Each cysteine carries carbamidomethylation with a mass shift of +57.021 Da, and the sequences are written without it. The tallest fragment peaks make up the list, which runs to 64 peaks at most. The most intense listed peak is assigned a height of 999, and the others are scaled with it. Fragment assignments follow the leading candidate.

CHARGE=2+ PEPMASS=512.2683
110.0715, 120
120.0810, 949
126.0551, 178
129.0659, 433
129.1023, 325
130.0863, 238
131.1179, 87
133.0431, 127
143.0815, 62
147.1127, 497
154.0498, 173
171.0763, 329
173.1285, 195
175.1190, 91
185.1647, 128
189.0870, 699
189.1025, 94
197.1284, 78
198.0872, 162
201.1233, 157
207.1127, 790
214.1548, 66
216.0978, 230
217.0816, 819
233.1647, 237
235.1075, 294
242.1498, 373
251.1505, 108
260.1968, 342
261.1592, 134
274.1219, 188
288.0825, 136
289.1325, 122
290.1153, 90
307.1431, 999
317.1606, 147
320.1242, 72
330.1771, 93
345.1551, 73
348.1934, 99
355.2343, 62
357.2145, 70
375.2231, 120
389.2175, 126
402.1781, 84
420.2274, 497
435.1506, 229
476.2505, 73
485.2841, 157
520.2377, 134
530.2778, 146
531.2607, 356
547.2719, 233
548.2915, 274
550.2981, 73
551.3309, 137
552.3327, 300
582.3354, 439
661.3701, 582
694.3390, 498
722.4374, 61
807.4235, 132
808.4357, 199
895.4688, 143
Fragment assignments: 120.0810 is immonium F, 129.0659 is b2, 129.1023 is y1-H2O, 130.0863 is y1-NH3, 133.0431 is immonium C(cam), 147.1127 is y1, 198.0872 is b3-H2O, 216.0978 is b3, 289.1325 is y2-H2O, 290.1153 is y2-NH3, 307.1431 is y2, 345.1551 is b4-H2O, 348.1934 is SFL internal, 355.2343 is LQI internal, 389.2175 is FLQ internal, 402.1781 is QIC internal, 420.2274 is y3, 476.2505 is b5, 530.2778 is y4-H2O, 531.2607 is y4-NH3, 548.2915 is y4, 661.3701 is y5, 808.4357 is y6, 895.4688 is y7
Peptide matches:
  GASFLQICK 0.99
Modified residues: only the fixed ones
Chemical formula: C45H74N12O13S
Error: +0.1 ppm
Matched intensity: 44%
Residues the ladder does not order: G1-A2

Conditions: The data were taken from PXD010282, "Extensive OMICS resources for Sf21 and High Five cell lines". Species listed for the study: Spodoptera frugiperda and Trichoplusia ni. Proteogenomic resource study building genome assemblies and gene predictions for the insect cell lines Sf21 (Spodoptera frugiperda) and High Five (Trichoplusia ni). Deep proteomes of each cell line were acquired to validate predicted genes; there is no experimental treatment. Digestion: trypsin. Peaks come from MaxQuant's processed lists, in which most multiply charged fragments are given as 1+.